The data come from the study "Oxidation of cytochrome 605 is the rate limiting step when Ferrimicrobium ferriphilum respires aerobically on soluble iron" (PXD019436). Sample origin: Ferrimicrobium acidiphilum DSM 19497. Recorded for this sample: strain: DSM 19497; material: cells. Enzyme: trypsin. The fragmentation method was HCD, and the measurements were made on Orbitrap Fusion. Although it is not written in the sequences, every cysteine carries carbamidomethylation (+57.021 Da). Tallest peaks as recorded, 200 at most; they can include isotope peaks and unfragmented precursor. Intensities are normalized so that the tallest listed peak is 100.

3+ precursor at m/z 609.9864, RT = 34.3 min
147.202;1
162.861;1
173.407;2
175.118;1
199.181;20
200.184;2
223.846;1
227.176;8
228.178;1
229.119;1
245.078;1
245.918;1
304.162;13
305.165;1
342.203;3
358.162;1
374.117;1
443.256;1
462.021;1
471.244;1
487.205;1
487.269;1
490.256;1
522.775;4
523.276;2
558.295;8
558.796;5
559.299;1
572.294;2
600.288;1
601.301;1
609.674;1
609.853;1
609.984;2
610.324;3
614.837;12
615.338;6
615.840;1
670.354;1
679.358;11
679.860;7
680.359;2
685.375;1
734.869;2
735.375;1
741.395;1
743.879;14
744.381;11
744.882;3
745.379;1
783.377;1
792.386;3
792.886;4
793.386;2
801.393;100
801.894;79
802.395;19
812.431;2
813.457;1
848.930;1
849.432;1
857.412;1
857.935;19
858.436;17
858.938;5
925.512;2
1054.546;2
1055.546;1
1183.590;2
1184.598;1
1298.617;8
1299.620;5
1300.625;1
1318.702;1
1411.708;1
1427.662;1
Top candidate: LLDEELAAVELRGDER (confident)
PTMs: none
Formula: C77H130N22O29
Calculated mass: 1826.9374 Da
Mass error: -0.0 ppm
Matched intensity: 92%
Bonds covered: 9 of 15
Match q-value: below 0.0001
Protein's organism: Ferrimicrobium acidiphilum
Residues whose order the peaks leave open: A8-D14
Explained peaks: 801.393 y14^2 | 801.894 y14^2 iso1 | 199.181 a2 | 802.395 y14^2 iso2 | 857.935 y15^2 | 858.436 y15^2 iso1 | 743.879 y13^2 | 304.162 y2 | 614.837 y11^2 | 744.381 y13^2 iso1 | 679.358 y12^2 | 558.295 y10^2 | 227.176 b2 | 679.860 y12^2 iso1 | 615.338 y11^2 iso1 | 858.938 y15^2 iso2 | 558.796 y10^2 iso1 | 522.775 y9^2 | 792.886 y14-NH3^2 | 342.203 b3 | 792.386 y14-H2O^2 | 744.882 y13^2 iso2 | 610.324 precursor^3 iso1 | 523.276 y9^2 iso1 | 609.984 precursor^3 | 200.184 a2 iso1 | 572.294 a5 | 793.386 y14-NH3^2 iso1 | 734.869 y13-H2O^2 | 680.359 y12^2 iso2 | 305.165 y2 iso1 | 487.205 int. LDEE | 245.078 int. DE | 735.375 y13-H2O^2 iso1 | 615.840 y11^2 iso2 | 600.288 b5 | 670.354 y12-H2O^2 | 374.117 int. DEE | 471.244 b4 | 175.118 y1 | 848.930 y15-H2O^2 | 358.162 int. LDE | 559.299 y10^2 iso2 | 857.412 y7-NH3 | 849.432 y15-H2O^2 iso1 | 745.379 y13^2 iso3 | 228.178 b2 iso1 | 229.119 int. LD